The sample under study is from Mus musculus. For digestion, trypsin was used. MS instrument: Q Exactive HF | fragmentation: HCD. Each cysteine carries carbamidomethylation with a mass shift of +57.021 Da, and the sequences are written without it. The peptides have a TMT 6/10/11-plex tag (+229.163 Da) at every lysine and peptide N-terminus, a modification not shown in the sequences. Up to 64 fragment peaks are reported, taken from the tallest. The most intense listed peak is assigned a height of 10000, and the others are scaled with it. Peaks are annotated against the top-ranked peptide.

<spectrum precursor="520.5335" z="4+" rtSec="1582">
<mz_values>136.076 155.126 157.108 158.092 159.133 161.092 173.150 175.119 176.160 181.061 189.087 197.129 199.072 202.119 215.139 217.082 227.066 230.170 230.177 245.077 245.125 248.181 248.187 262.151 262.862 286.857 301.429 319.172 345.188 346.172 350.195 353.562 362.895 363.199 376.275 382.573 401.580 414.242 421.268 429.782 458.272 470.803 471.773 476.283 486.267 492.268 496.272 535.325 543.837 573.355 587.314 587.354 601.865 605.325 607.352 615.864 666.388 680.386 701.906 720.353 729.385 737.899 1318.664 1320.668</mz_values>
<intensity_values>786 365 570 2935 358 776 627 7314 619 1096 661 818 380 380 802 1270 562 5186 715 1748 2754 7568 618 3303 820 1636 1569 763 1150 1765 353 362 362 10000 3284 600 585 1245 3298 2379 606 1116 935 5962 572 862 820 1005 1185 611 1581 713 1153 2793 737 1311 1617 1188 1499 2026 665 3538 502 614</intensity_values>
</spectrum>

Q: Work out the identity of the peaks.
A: 157.108 = y1-H2O, 158.092 = y1-NH3, 161.092 = internal TS-CO, 175.119 = y1, 189.087 = internal TS, 197.129 = internal LT-H2O, 199.072 = internal ES-H2O, 215.139 = internal LT, 217.082 = internal ES, 227.066 = internal ED-H2O, 230.170 = intact tag, 245.077 = internal ED, 245.125 = y2-NH3, 262.151 = y2, 286.857 = b3^3+, 345.188 = y3-H2O, 346.172 = y3-NH3, 362.895 = b5^3+, 363.199 = y3, 421.268 = b3-NH3^2+, 429.782 = b3^2+, 458.272 = y4-H2O, 470.803 = b4-NH3^2+, 476.283 = y4, 492.268 = b9^3+, 535.325 = b5-NH3^2+, 543.837 = b5^2+, 587.314 = y5-H2O, 587.354 = b6^2+, 605.325 = y5, 607.352 = b7-NH3^2+, 615.864 = b7^2+, 680.386 = b8^2+, 720.353 = y6, 729.385 = b9-NH3^2+, 737.899 = b9^2+

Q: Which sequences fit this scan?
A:
1) KRN[Deamidated]VESGEDELTSR, 95%

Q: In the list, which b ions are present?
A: b3, b5, b6, b7, b8 and b9.

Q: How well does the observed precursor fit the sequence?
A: theoretical_mz=520.5325; error=+1.9 ppm.